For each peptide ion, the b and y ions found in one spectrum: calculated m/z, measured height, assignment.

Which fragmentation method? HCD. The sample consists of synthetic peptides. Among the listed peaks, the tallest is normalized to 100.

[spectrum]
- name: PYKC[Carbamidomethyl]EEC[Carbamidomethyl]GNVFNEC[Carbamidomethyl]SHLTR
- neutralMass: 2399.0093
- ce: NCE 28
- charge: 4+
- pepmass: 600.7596
m/z	intensità	assegnazione
175.119	6	y1
261.123	8	b2
263.658	4	y4^2
276.167	8	y2
307.174	2	y5^2
387.190	8	y6^2
388.514	2	y9^3
389.251	10	y3
404.171	8	b6^2
451.711	8	y7^2
484.186	8	b7^2
508.733	29	y8^2
512.697	4	b8^2
526.310	10	y4
531.901	4	y13^3
549.249	2	b4
569.718	22	b9^2
582.267	100	y9^2
613.342	16	y5
619.252	20	b10^2
631.801	29	y10^2
678.292	2	b5
688.822	12	y11^2
708.957	4	b17^3
713.972	16	y17^3
717.333	24	y12^2
749.808	2	b12^2
768.326	29	y18^3
773.372	16	y6
797.348	12	y13^2
807.334	6	b6
861.870	2	y14^2
902.415	12	y7
1006.390	4	b16^2
1016.458	12	y8
1024.386	4	b8
1138.429	6	b9
1163.526	8	y9
1237.498	2	b10

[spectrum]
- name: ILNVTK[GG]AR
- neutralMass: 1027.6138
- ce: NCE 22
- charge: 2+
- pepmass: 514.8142
m/z	intensità	assegnazione
175.119	5	y1
227.175	41	b2
246.156	6	y2
341.218	23	b3
344.709	4	y5^2
401.730	29	y6^2
440.287	13	b4
458.272	17	y7^2
488.294	10	y3
589.342	58	y4
688.410	18	y5
783.472	4	b6
802.453	100	y6
915.537	8	y7

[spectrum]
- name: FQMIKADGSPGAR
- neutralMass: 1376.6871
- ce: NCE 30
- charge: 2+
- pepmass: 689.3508
m/z	intensità	assegnazione
175.119	6	y1
276.134	100	b2
400.230	10	y4
407.175	65	b3
429.725	16	y9^2
486.267	10	y10^2
520.259	10	b4
544.284	35	y6
551.787	32	y11^2
615.817	10	y12^2
659.311	26	y7
719.391	10	b6
730.348	74	y8
834.418	6	b7
858.443	74	y9
971.527	32	y10
1102.567	35	y11

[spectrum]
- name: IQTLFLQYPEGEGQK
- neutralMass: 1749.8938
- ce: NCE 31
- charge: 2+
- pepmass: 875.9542
m/z	intensità	assegnazione
147.113	4	y1
242.150	48	b2
332.193	13	y3
343.198	34	b3
456.282	7	b4
461.235	4	y4
518.257	18	y5
603.350	12	b5
647.299	3	y6
716.434	4	b6
744.352	100	y7
844.493	3	b7
907.416	62	y8
1007.556	2	b8
1035.474	30	y9
1148.558	42	y10
1295.627	43	y11
1408.711	11	y12
1509.758	21	y13

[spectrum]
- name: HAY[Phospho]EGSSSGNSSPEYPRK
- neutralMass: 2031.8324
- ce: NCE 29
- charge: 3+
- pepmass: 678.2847
m/z	intensità	assegnazione
147.113	2	y1
209.103	5	b2
395.216	45	y6^2
400.267	15	y3
438.732	18	y7^2
482.248	5	y8^2
535.682	5	b10^2
563.330	12	y4
567.781	4	y10^2
579.198	23	b11^2
581.176	3	b4
611.297	3	y11^2
638.197	4	b5
692.373	4	y5
725.229	10	b6
789.425	100	y6
812.261	5	b7
876.457	17	y7
899.293	3	b8
912.875	8	y16^2
948.394	8	y17^2
956.315	12	b9
963.489	13	y8
1070.358	12	b10
1134.554	4	y10
1244.422	4	b12

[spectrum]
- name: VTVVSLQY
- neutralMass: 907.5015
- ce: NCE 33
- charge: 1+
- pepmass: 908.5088
m/z	intensità	assegnazione
201.123	100	b2
300.192	88	b3
310.140	56	y2
399.260	50	b4
486.292	28	b5

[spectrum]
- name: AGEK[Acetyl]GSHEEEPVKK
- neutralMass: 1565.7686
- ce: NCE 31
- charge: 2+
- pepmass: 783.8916
m/z	intensità	assegnazione
147.113	21	y1
275.208	65	y2
428.214	10	b4
471.329	64	y4
548.731	5	b10^2
597.257	21	b11^2
600.372	10	y5
646.791	5	b12^2
655.341	36	y11^2
709.326	10	b7
710.839	32	b13^2
719.862	46	y12^2
729.414	10	y6
748.373	25	y13^2
838.369	25	b8
858.457	10	y7
967.412	24	b9
995.516	19	y8
1082.548	17	y9
1096.454	100	b10
1139.569	56	y10
1193.507	17	b11
1292.575	75	b12
1420.670	7	b13

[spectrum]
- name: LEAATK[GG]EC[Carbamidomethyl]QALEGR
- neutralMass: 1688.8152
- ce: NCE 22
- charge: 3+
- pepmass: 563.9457
m/z	intensità	assegnazione
232.140	6	y2
243.134	35	b2
314.171	8	b3
337.185	1	y6^2
361.183	5	y3
385.208	3	b4
417.200	3	y7^2
474.267	8	y4
481.722	2	y8^2
486.256	3	b5
509.237	2	b8^2
545.304	12	y5
573.266	2	b9^2
602.791	8	y9^2
608.785	3	b10^2
653.314	23	y10^2
665.327	1	b11^2
673.363	5	y6
688.833	16	y11^2
724.352	100	y12^2
728.394	2	b6
788.873	14	y13^2
833.393	5	y7
857.436	2	b7
962.436	4	y8
1216.563	1	b10

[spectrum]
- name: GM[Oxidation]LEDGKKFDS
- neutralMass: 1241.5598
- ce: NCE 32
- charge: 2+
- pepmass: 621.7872
m/z	intensità	assegnazione
106.050	3	y1
205.064	100	b2
221.077	8	y2
318.148	23	b3
368.145	4	y3
398.695	5	y7^2
447.191	6	b4
463.217	7	y8^2
496.240	33	y4
511.752	4	b9^2
519.759	47	y9^2
569.266	27	b10^2
593.276	6	y10^2
624.335	6	y5
681.357	35	y6
796.384	49	y7
875.429	8	b8
925.426	47	y8
1022.498	3	b9
1038.510	43	y9

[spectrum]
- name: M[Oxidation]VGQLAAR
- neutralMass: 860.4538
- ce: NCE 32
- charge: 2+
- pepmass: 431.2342
m/z	intensità	assegnazione
175.119	22	y1
246.156	5	y2
247.111	8	b2
304.133	5	b3
317.193	19	y3
430.277	18	y4
558.336	15	y5
615.357	100	y6
714.426	12	y7